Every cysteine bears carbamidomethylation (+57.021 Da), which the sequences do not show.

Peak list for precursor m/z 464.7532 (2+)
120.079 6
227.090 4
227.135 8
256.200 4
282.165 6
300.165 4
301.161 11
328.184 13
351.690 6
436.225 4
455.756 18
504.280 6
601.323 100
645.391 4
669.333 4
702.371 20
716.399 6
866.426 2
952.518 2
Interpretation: [Acetyl]-ALTPELSR - 90%
Modifications: acetylation on the N-terminus
Mass error: -11.5 ppm
Share of listed intensity explained: 81%
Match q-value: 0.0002
Observed mass: 927.492 Da
Residues the ladder does not order: A1-L2, E5-R8
Matched peaks: 227.135 [b2], 301.161 [y5^2+], 328.184 [b3], 351.690 [y6^2+], 455.756 [p-H2O^2+], 504.280 [y4], 601.323 [y5], 702.371 [y6]

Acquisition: The proteins underwent trypsin digestion.